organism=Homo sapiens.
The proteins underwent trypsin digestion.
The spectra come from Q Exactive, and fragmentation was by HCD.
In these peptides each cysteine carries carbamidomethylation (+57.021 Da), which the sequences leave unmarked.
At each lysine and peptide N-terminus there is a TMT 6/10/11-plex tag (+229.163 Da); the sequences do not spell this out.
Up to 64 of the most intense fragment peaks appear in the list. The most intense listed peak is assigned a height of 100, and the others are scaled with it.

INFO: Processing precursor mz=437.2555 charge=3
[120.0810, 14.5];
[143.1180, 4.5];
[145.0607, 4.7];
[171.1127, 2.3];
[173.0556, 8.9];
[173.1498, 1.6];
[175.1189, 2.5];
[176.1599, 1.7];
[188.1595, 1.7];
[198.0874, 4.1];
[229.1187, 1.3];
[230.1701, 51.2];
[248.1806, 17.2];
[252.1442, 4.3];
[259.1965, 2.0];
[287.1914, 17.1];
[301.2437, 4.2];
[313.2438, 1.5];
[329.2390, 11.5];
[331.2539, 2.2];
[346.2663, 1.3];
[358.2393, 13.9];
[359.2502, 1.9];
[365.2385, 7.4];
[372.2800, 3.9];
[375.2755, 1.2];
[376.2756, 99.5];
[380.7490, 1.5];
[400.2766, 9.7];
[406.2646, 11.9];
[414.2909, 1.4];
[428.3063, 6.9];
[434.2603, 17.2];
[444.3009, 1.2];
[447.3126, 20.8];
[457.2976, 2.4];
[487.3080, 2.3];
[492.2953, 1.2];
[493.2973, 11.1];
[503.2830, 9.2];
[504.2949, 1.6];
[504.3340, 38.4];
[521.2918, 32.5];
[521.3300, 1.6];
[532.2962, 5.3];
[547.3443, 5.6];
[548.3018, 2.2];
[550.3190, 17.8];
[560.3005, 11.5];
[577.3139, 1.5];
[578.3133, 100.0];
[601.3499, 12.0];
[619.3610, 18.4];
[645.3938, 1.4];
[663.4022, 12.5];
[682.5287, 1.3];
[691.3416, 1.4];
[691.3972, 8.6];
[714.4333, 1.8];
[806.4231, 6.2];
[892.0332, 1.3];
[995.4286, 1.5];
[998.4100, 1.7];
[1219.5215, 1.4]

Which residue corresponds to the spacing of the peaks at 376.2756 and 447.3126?
Peak-to-peak difference 71.0370; matches alanine (A), residue mass 71.0371.

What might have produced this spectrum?
#1 GFSGLDGAK (confidence 99%)

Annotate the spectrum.
y1+ at 376.2756, y2+ at 447.3126, y3+ at 504.3340, y4+ at 619.3610, b1+ at 287.1914, b2+ at 434.2603, b3+ at 521.2918, b4+ at 578.3133, b5+ at 691.3972, b6+ at 806.4231, y1-NH3+ at 359.2502, y3-NH3+ at 487.3080, y4-H2O+ at 601.3499, y5-H2O+ at 714.4333, b3-H2O+ at 503.2830, b4-H2O+ at 560.3005, a1+ at 259.1965, a2+ at 406.2646, a3+ at 493.2973, a4+ at 550.3190, a5+ at 663.4022, int(GL-CO) at 143.1180, int(SG) at 145.0607, int(GL) at 171.1127, int(DG) at 173.0556, int(LD) at 229.1187, Imm-F at 120.0810, tag ion at 230.1701

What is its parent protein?
Collagen alpha-1(I) chain (COL1A1, P02452), residues 269 to 277.

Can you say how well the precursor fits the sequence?
m/z (calc) = 437.2554; error = +0.2 ppm.